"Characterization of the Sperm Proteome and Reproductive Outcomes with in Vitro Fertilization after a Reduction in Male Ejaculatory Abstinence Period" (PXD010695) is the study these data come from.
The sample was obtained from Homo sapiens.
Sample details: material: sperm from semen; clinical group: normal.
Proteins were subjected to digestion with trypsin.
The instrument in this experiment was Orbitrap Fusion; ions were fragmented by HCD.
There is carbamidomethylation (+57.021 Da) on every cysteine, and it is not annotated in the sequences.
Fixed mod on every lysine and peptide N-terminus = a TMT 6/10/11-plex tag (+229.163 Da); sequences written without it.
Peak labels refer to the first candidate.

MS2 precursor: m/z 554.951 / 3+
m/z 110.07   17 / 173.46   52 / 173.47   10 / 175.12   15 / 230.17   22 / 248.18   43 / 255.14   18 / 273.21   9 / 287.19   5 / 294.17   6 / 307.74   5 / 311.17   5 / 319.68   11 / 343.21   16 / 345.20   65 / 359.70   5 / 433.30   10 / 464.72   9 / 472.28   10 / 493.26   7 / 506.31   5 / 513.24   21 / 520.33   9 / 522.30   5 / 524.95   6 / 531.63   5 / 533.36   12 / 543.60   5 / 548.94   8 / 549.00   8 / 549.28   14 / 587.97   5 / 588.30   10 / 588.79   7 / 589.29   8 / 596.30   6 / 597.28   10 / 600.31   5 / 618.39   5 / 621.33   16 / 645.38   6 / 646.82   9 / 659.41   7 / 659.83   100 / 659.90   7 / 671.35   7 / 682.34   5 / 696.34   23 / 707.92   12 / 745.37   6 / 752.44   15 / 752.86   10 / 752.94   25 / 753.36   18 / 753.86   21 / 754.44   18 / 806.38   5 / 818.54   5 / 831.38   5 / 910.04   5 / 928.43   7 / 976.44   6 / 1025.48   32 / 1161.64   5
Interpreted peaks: 110.07 -> imm(H) | 175.12 -> y1 | 230.17 -> intact tag | 255.14 -> y2-NH3 | 294.17 -> internal-HR | 311.17 -> b3-NH3++ | 319.68 -> b3++ | 343.21 -> y3 | 345.20 -> b1 | 359.70 -> b4-NH3++ | 464.72 -> y8++ | 513.24 -> y9++ | 548.94 -> prec-H2O+++ | 549.28 -> prec-NH3+++ | 596.30 -> b8++ | 600.31 -> y5 | 621.33 -> b3-NH3 | 659.83 -> y11++ | 671.35 -> y6 | 696.34 -> b10++ | 831.38 -> y7 | 928.43 -> y8 | 1025.48 -> y9
Best hit: DHRPPCAQEAPR
Certainty: very high
Mods: only the fixed ones | Elemental formula: C66[13C]4H112N23[15N]O21S | Source protein: Sequestosome-1 (SQSTM1, Q13501) | Residues: 108-119 | Residues the ladder does not order: H2-R3